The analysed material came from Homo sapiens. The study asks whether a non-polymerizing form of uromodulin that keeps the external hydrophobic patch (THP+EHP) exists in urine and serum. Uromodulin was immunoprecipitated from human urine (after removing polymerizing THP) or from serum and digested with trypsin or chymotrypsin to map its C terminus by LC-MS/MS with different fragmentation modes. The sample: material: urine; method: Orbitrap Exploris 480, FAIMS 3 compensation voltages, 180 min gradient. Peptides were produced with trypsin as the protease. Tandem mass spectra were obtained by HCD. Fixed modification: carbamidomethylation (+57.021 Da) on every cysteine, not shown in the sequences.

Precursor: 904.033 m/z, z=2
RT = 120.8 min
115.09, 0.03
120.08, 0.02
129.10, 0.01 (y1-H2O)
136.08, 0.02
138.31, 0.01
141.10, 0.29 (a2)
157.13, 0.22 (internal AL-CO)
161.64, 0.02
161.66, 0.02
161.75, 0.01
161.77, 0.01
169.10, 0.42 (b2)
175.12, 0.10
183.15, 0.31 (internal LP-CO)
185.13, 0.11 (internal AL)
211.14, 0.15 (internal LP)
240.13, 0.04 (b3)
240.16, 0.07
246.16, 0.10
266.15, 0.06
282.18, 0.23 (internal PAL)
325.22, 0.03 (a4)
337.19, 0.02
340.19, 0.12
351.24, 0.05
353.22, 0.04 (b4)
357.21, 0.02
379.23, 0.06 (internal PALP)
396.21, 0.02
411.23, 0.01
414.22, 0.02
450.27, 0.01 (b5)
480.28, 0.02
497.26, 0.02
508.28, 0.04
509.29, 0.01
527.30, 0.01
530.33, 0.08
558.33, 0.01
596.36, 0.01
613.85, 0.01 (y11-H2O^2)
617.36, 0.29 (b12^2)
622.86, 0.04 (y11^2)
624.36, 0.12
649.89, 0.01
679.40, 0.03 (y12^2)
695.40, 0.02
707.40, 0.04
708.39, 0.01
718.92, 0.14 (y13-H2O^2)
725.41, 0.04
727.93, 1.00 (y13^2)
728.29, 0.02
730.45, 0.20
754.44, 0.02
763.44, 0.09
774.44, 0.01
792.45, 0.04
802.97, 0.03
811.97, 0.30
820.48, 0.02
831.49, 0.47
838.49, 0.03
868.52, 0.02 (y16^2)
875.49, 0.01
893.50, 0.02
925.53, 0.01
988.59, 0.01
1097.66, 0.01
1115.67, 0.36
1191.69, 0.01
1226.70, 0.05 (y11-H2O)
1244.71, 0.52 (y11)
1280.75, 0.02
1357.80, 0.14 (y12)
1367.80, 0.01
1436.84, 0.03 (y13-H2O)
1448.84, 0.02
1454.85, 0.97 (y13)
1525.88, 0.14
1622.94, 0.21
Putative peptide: APALPLLCRGLAVEAKK
Reliability: highly likely, 90%
Mods: only the fixed ones; Formula: C81H143N23O21S; Calculated monoisotopic mass: 1806.0550 Da; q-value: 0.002; Source protein: Elongation factor Tu, mitochondrial (TUFM, P49411); Residues: 36-52; Species: Homo sapiens; Measured neutral mass: 1806.051 Da; Residues the ladder does not order: L7-A12, V13-K17